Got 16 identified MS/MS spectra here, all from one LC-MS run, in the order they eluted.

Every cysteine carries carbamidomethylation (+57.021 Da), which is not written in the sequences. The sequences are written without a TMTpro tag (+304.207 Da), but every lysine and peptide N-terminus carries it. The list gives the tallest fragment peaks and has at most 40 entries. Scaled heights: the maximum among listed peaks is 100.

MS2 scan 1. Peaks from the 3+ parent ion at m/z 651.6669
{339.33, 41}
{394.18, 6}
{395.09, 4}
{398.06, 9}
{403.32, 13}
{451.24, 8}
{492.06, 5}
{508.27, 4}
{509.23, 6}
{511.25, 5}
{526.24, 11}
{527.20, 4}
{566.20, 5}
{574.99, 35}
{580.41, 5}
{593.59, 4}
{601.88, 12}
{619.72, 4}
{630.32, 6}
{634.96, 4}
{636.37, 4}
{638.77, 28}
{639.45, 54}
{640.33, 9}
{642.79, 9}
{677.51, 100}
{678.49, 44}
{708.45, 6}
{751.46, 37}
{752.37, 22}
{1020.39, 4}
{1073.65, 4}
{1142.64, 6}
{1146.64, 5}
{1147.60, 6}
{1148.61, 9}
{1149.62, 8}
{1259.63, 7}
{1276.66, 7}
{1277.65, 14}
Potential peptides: {"MEADPDGQQPEK": "99%"}
Calculated mass: 1951.9806 Da
Peak annotations:
339.33 → y3²⁺
403.32 → y4²⁺
451.24 → y1
574.99 → b8²⁺
580.41 → y2
601.88 → y8²⁺
636.37 → b3
638.77 → b9²⁺
677.51 → y3
678.49 → y3 13C
751.46 → b4
752.37 → b4 13C
1020.39 → b7
1148.61 → b8
1149.62 → b8 13C
1259.63 → b9-NH3
1276.66 → b9

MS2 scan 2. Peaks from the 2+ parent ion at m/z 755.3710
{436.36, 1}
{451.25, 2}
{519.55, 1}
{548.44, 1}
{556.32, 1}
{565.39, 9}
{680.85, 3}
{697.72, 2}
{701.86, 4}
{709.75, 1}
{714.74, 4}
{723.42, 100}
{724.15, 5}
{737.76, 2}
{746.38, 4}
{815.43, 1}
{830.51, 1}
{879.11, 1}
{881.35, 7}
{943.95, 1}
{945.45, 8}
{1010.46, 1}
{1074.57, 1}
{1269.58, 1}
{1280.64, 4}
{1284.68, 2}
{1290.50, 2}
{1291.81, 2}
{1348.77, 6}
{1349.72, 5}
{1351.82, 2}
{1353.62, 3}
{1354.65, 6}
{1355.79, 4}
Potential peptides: {"MSCM[+15.9949]DNK": "85%"}
Calculated mass: 1508.7283 Da
Peak annotations:
436.36 → b1
565.39 → y2
746.38 → precursor-H2O²⁺
945.45 → b5

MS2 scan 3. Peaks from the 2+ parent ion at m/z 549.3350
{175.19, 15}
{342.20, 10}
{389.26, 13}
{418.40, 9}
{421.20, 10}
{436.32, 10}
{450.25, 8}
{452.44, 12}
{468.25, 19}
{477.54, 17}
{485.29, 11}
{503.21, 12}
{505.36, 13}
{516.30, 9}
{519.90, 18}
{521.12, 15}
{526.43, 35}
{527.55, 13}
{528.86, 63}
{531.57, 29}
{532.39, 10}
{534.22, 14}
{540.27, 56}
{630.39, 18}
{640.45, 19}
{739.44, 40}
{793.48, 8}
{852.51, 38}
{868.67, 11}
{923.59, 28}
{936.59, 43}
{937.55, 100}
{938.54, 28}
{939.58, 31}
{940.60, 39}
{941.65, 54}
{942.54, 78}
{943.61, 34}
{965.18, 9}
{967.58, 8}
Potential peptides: {"YTAVLAR": "99%"}
Calculated mass: 1096.6565 Da
Peak annotations:
175.19 → y1
342.20 → y3-NH3
468.25 → b1
540.27 → precursor-H2O²⁺
630.39 → y6
640.45 → b3
739.44 → b4
852.51 → b5
923.59 → b6

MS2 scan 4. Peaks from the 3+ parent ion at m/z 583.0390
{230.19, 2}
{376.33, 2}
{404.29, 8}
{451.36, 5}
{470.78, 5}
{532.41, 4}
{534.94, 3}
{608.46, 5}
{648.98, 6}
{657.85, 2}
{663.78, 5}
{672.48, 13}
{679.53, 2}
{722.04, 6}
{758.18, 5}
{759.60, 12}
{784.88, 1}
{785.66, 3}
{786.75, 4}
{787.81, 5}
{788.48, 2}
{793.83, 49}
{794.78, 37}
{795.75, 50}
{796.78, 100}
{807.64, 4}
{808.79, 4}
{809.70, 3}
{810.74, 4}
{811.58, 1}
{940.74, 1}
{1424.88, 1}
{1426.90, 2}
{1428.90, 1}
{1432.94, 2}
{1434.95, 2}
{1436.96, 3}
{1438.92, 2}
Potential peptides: {"VQFQGKK": "90%"}
Calculated mass: 1746.0974 Da
Peak annotations:
376.33 → a1
404.29 → b1 or b4²⁺
451.36 → y1
470.78 → y3²⁺
532.41 → b2
534.94 → y4²⁺
608.46 → y5²⁺
648.98 → b6²⁺
672.48 → y6²⁺
679.53 → b3
807.64 → b4
940.74 → y3

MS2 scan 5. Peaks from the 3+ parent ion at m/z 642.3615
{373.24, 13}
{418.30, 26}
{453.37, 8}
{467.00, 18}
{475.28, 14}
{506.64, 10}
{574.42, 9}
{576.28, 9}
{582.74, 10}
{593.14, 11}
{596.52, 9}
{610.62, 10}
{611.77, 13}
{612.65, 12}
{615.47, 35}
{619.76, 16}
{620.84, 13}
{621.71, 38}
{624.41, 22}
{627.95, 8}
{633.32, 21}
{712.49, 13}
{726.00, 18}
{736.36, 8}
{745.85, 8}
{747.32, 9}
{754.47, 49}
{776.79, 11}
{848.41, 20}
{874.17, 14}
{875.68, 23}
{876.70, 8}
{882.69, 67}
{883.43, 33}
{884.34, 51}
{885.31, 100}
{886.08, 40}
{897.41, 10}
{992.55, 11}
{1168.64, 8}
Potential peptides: {"LGPAPPGAASICRPTR": "90%"}
Calculated mass: 1924.0637 Da
Peak annotations:
373.24 → y3
418.30 → b1
475.28 → b2
593.14 → y11²⁺
712.49 → a5
726.00 → y14²⁺
754.47 → y15²⁺
776.79 → b13²⁺
1168.64 → y11-NH3

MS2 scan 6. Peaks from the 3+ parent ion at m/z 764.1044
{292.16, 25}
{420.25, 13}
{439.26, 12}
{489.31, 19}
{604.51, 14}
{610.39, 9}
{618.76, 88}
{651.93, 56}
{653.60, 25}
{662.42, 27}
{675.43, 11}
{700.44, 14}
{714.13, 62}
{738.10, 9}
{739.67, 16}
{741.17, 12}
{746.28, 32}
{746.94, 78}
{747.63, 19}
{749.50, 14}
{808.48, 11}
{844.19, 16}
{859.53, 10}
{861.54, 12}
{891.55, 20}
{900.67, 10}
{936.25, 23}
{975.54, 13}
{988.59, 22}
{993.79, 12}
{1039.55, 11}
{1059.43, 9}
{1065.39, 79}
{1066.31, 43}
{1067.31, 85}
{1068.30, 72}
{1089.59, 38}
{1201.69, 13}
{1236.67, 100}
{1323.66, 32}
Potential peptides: {"DALAALETPGRPSQQK": "99%"}
Calculated mass: 2289.2938 Da
Peak annotations:
420.25 → b1
604.51 → b3
651.93 → y9²⁺
675.43 → b4
700.44 → b11²⁺
746.28 → b5
808.48 → y12²⁺
844.19 → y13²⁺
859.53 → b6
891.55 → y5
900.67 → y14²⁺
936.25 → y15²⁺
988.59 → b7
1089.59 → b8
1201.69 → y8

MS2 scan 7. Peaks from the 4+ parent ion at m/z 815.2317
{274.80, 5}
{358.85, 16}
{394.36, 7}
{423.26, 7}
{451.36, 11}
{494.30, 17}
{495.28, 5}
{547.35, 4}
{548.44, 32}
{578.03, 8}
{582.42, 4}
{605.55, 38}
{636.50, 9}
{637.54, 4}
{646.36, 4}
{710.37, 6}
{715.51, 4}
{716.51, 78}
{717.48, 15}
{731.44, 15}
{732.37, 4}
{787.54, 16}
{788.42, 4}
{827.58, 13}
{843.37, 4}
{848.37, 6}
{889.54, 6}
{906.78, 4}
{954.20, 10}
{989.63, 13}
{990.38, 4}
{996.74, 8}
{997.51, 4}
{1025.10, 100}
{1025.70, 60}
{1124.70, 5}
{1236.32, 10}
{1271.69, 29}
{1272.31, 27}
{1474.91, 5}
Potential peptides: {"TPEVPPAQPKPGVAAPPEVAPAPK": "90%"}
Calculated mass: 3256.9005 Da
Peak annotations:
274.80 → y2²⁺
358.85 → y4²⁺
394.36 → y5²⁺
451.36 → y1
548.44 → y2
605.55 → y9²⁺
716.51 → y4
717.48 → y4 13C
731.44 → b4
732.37 → b4 13C
787.54 → y5
788.42 → y5 13C
827.58 → b10²⁺
843.37 → y20³⁺
954.20 → b13²⁺
989.63 → b14²⁺
996.74 → b7
1025.10 → b15²⁺
1124.70 → b8
1236.32 → b19²⁺
1271.69 → b20²⁺

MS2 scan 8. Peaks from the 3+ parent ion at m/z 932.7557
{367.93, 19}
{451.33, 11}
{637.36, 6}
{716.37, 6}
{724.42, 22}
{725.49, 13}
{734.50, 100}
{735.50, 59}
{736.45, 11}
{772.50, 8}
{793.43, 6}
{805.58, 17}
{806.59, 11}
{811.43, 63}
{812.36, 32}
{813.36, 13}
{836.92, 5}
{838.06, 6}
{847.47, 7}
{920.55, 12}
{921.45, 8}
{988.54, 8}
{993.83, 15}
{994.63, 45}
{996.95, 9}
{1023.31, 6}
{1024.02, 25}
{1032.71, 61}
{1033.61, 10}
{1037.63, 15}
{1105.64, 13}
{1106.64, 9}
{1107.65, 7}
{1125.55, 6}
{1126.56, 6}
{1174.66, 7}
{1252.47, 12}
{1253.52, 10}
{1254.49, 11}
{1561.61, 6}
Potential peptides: {"TCSASPGCCGSMMGQDAPWK": "90%"}
Calculated mass: 2795.2455 Da
Peak annotations:
367.93 → y3²⁺
451.33 → y1
637.36 → y2
716.37 → y3-H2O
724.42 → b4
725.49 → b4 13C
734.50 → y3
735.50 → y3 13C
793.43 → b5-H2O
805.58 → y4
811.43 → b5
812.36 → b5 13C
920.55 → y5
921.45 → y5 13C
993.83 → y15²⁺
1105.64 → y7
1106.64 → y7 13C
1125.55 → b8

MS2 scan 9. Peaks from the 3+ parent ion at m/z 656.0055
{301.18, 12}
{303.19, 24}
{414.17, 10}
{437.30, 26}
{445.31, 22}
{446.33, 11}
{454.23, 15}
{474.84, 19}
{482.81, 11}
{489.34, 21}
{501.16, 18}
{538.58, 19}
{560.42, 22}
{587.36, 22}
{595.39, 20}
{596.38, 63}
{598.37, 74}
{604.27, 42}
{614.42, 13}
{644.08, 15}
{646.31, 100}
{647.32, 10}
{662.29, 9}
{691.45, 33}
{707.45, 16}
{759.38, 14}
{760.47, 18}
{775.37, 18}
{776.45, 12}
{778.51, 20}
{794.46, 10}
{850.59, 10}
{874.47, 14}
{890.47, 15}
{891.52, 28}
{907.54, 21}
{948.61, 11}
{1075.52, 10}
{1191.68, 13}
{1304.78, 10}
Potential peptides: {"AIAMSLGQDIPM[+15.9949]DQR": "99%"}
Calculated mass: 1964.9984 Da
Peak annotations:
303.19 → y2
474.84 → b7²⁺
489.34 → b2
538.58 → y9²⁺ or b8²⁺
560.42 → b3
587.36 → b9-H2O²⁺
596.38 → b9²⁺
644.08 → b10-H2O²⁺
662.29 → y5
691.45 → b4
760.47 → b5-H2O
775.37 → y6
778.51 → b5
890.47 → y7
891.52 → b6
948.61 → b7
1075.52 → y9
1191.68 → b9
1304.78 → b10

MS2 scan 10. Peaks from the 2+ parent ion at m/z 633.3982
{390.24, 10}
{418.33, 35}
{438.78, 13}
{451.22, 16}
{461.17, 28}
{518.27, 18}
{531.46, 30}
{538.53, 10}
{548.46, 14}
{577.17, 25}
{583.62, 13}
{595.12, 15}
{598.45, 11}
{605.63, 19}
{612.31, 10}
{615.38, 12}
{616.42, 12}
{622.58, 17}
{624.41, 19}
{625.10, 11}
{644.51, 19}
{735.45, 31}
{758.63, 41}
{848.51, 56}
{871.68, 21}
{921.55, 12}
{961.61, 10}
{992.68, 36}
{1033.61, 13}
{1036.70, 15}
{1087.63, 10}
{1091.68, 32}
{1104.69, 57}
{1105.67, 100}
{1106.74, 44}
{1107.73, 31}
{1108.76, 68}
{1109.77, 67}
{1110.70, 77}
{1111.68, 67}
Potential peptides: {"LLLNYAVR": "99%"}
Calculated mass: 1264.7828 Da
Peak annotations:
390.24 → a1
418.33 → b1
531.46 → b2
616.42 → a3
624.41 → precursor-H2O²⁺
644.51 → b3
735.45 → y6
758.63 → b4
848.51 → y7
921.55 → b5
992.68 → b6
1091.68 → b7

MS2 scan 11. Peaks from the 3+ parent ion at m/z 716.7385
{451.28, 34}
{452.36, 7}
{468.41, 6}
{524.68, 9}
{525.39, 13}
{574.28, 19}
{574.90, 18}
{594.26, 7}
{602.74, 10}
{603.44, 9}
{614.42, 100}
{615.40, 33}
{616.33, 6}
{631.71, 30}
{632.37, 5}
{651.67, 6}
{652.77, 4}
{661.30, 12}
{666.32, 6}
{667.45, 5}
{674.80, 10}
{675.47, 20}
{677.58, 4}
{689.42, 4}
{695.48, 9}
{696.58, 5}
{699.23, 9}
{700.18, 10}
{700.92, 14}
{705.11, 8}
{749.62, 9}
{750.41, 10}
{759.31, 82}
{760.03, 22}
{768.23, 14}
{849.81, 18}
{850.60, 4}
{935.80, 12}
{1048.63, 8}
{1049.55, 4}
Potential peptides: {"VDMVWIVGGSSVYK": "90%"}
Calculated mass: 2147.1946 Da
Peak annotations:
451.28 → y1
452.36 → y1 13C
574.28 → b7²⁺
602.74 → b8²⁺
614.42 → y2
615.40 → y2 13C
631.71 → b9²⁺
632.37 → b3-H2O
674.80 → b10²⁺
695.48 → y3-H2O
696.58 → y3-H2O 13C
749.62 → b4
750.41 → y11²⁺
759.31 → b12-H2O²⁺
768.23 → b12²⁺
849.81 → b13²⁺
1048.63 → b6
1049.55 → b6 13C

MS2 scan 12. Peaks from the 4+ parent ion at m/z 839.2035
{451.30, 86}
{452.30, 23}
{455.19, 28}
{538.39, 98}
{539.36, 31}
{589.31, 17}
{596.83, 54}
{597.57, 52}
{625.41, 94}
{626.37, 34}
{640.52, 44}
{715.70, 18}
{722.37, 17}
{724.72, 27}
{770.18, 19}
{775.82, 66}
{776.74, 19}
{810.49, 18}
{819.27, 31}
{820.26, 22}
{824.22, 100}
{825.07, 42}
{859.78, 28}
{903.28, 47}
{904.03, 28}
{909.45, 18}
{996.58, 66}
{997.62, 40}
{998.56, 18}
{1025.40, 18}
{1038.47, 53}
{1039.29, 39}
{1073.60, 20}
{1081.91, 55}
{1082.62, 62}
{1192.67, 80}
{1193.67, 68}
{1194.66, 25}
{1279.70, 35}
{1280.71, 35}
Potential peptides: {"VSTTTDSPVSPAQAASPFIPLDELSSK": "90%"}
Calculated mass: 3352.7899 Da
Peak annotations:
451.30 → y1
452.30 → y1 13C
538.39 → y2
539.36 → y2 13C
596.83 → y8²⁺ or b9²⁺
625.41 → y3
626.37 → y3 13C
824.22 → b14²⁺
859.78 → b15²⁺
903.28 → b16²⁺
909.45 → b6
996.58 → b7
997.62 → b7 13C
1025.40 → b18²⁺
1038.47 → y17²⁺
1081.91 → y18²⁺ or b19²⁺
1192.67 → y8 or b9
1279.70 → b10
1280.71 → y22²⁺

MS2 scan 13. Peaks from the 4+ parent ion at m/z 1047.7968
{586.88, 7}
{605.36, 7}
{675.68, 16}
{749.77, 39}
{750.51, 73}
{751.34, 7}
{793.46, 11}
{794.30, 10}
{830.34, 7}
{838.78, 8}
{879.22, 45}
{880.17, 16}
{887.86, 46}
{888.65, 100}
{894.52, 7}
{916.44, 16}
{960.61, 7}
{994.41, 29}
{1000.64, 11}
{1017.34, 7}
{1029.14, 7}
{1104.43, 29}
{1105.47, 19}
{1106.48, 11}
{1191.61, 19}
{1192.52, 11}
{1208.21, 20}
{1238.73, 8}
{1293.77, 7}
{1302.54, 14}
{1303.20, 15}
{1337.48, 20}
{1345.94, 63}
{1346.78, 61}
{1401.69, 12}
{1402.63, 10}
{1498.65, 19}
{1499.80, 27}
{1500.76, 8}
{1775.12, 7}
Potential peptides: {"LAALKDEPQTVPDVPSFGESPPLSPIDMDTQER": "90%"}
Calculated mass: 4187.1593 Da
Peak annotations:
675.68 → b7²⁺
749.77 → y13²⁺
793.46 → y14²⁺
838.78 → b10²⁺
879.22 → b11-H2O²⁺
887.86 → b11²⁺
894.52 → y7
994.41 → y18-H2O²⁺ or b13²⁺
1104.43 → y9
1105.47 → y9 13C
1191.61 → y10
1192.52 → y10 13C
1302.54 → b19²⁺
1345.94 → b20²⁺
1401.69 → y12
1402.63 → y12 13C
1498.65 → y13
1499.80 → b23²⁺
1775.12 → b11

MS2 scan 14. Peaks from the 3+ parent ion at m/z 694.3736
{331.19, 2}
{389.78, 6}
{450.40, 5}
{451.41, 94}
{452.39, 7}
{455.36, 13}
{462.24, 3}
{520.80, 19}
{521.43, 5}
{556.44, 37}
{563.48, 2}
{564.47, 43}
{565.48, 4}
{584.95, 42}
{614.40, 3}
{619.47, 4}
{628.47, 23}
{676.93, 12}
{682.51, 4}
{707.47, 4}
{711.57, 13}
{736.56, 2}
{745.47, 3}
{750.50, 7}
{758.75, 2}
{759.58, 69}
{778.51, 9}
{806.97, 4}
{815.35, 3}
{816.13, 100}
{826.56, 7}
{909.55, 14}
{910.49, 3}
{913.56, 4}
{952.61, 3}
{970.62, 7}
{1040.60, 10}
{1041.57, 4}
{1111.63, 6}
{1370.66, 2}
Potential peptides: {"ASMIAMMAGSDFIK": "99%"}
Calculated mass: 2080.1016 Da
Peak annotations:
451.41 → y1
452.39 → y1 13C
455.36 → b6²⁺
520.80 → b7²⁺
556.44 → b8²⁺
564.47 → y2
565.48 → y2 13C
584.95 → b9²⁺
619.47 → b10-H2O²⁺
628.47 → b10²⁺
676.93 → b11-H2O²⁺
707.47 → b4
711.57 → y3
759.58 → b12²⁺
778.51 → b5
806.97 → b13-H2O²⁺
816.13 → b13²⁺
826.56 → y4
909.55 → b6
910.49 → b6 13C
913.56 → y5
952.61 → y6-H2O
970.62 → y6
1040.60 → b7
1111.63 → b8
1370.66 → b11

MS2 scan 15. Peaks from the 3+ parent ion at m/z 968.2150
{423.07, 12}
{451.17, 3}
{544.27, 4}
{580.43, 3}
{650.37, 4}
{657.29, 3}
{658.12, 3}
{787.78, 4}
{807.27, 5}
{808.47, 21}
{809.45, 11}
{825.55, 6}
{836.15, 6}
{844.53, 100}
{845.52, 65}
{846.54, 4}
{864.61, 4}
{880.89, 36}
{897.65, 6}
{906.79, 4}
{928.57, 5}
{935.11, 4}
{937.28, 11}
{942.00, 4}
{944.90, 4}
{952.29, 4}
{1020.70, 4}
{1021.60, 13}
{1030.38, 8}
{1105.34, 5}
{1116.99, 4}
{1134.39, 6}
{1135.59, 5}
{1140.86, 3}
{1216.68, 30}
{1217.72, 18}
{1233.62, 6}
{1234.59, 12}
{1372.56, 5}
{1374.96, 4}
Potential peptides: {"MTLGTPPTLPNFNALSVPPAGAK": "90%"}
Calculated mass: 2901.6283 Da
Peak annotations:
423.07 → y6²⁺
451.17 → y1
808.47 → b5
809.45 → b5 13C
844.53 → y6
845.52 → y6 13C
880.89 → b14²⁺
937.28 → b15²⁺
942.00 → y16-H2O²⁺
1216.68 → b9
1217.72 → b9 13C
1234.59 → y22²⁺

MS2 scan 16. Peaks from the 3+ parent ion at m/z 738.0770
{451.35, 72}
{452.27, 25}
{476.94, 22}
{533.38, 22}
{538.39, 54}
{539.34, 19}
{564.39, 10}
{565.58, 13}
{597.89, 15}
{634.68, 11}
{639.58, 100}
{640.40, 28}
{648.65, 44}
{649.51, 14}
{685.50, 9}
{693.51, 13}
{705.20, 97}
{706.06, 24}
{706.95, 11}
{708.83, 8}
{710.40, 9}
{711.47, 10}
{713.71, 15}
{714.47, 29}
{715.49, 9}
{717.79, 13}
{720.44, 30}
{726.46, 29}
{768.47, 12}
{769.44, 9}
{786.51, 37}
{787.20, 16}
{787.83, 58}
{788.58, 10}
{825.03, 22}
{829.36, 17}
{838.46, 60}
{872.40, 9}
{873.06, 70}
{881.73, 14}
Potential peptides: {"LTSQAFIETMFTSK": "90%"}
Calculated mass: 2211.2106 Da
Peak annotations:
451.35 → y1
452.27 → y1 13C
533.38 → b7²⁺
538.39 → y2
539.34 → y2 13C
597.89 → b8²⁺
639.58 → y3 or b9-H2O²⁺
648.65 → b9²⁺
768.47 → y4-H2O
786.51 → y4
787.83 → b11²⁺
881.73 → b13²⁺

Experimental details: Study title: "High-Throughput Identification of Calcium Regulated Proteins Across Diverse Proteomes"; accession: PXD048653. The biological source of the sample is Homo sapiens. HEK293T lysate mixed with EGTA, CaCl2, MgCl2 or both, heated 42-62 °C, soluble fraction collected; reduced, alkylated, SP3 cleanup, LysC/trypsin digestion, TMTpro labelling, fractionation; Orbitrap Eclipse LC-MS/MS. Conditions of this sample: strain: HEK293T; material: cell lysate, soluble fraction after heating; treatment: thermal gradient 42-62 °C (PISA); fraction: 3. The enzyme used for digestion was trypsin. MS instrument: Orbitrap Eclipse | fragmentation: CID. MS2 resolution: low (0.5 m/z tolerance).